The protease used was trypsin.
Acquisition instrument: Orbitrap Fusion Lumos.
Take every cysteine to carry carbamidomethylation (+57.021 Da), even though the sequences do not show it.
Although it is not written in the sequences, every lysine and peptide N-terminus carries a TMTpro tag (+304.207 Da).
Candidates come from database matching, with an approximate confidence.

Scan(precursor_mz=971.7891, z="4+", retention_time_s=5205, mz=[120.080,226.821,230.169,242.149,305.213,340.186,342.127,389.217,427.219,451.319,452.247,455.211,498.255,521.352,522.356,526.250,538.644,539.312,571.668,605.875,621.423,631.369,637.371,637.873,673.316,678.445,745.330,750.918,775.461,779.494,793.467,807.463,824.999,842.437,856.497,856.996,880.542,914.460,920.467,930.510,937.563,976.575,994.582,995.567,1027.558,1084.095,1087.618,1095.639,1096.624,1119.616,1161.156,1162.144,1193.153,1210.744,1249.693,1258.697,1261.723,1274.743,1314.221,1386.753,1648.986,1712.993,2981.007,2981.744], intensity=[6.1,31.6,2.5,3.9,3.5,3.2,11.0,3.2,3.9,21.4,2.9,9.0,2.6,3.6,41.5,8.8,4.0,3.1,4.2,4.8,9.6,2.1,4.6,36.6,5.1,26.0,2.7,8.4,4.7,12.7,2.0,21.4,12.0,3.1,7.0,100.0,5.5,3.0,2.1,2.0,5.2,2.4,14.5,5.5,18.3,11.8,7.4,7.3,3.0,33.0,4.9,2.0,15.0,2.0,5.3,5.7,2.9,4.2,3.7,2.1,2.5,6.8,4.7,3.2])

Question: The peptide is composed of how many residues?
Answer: It has 27 residues.

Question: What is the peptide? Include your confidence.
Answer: {"M(+15.99)QYVKPELVPEDLAFLQYTGGTTGVAK": "almost certain, 99%"}

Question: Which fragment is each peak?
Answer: imm. F (120.08), internal-LQ (242.15), intact tag (305.21), internal-PEL (340.19), internal-PED (342.13), internal-FLQ (389.22), y1 (451.32), b1 (452.25), internal-PEDL (455.21), y2 (522.36), internal-PEDLA (526.25), y9-H2O++ (539.31), y3 (621.42), b5++ (637.87), internal-PEDLAF (673.32), y4 (678.45), b7++ (750.92), y5 (779.49), b8++ (807.46), b4 (842.44), b9++ (857.00), y6 (880.54), y7 (937.56), y8-H2O (976.58), y8 (994.58), b12++ (1027.56), b13++ (1084.10), y9 (1095.64), b14++ (1119.62), b15++ (1193.15), b5-CH4SO (1210.74), b16++ (1249.69), y10 (1258.70), b5 (1274.74), y11 (1386.75), b9-CH4SO (1648.99), b9 (1712.99)